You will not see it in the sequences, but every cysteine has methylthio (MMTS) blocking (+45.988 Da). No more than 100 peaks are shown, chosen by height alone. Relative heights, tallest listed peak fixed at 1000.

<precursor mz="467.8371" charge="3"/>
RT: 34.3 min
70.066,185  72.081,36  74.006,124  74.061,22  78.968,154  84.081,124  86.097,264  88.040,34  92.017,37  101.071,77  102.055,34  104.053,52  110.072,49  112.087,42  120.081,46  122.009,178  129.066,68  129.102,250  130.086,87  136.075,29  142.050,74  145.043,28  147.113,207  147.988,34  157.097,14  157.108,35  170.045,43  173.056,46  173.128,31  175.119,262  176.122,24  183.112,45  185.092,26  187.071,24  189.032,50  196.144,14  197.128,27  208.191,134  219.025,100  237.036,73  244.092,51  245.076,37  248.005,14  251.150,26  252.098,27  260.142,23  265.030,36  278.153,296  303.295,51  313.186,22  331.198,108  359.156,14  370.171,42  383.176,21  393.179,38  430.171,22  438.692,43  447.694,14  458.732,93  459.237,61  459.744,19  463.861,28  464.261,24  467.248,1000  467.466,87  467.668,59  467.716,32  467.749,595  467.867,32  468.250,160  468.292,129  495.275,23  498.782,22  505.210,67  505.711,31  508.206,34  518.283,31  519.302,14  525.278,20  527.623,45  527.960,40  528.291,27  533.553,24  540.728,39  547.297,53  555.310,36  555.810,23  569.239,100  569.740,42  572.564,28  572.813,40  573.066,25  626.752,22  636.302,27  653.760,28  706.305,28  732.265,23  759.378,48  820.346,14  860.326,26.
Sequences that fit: {"CDGADEEKDDMK": "near certain"}
Modified residues: only the fixed ones
Formula: C52H84N14O25S3
Calculated monoisotopic mass: 1400.4894 Da
Share of listed intensity explained: 27%
Species: Mus musculus
Observed mass: 1400.489 Da
Fragment annotation:
147.113 → y1
74.061 → y1²⁺
278.153 → y2
393.179 → y3
508.206 → y4
636.302 → y5
383.176 → y6²⁺
447.694 → y7²⁺
505.210 → y8²⁺
540.728 → y9²⁺
569.239 → y10²⁺
626.752 → y11²⁺
265.030 → b2
129.102 → y1-H2O
130.086 → y1-NH3
260.142 → y2-H2O
438.692 → y7-H2O²⁺
122.009 → a1
237.036 → a2
244.092 → int(DGA)
359.156 → int(KDD)
84.081 → imm(K-NH3)
88.040 → imm(D)
102.055 → imm(E)
104.053 → imm(M)
505.711 → y8²⁺ M+1
569.740 → y10²⁺ M+1

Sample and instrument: organism=Mus musculus. Conditions of this sample: strain: TSGFP trophoblast stem cell line; material: trophoblast stem cells; genotype: Tbl1x-3xFlag overexpression; treatment: PD0325901; dose: 3 µM; extract: anti-FLAG co-immunoprecipitation of nuclear extract, on-bead digest; method: Q Exactive HF. The proteins underwent trypsin digestion. Fragmentation method: HCD.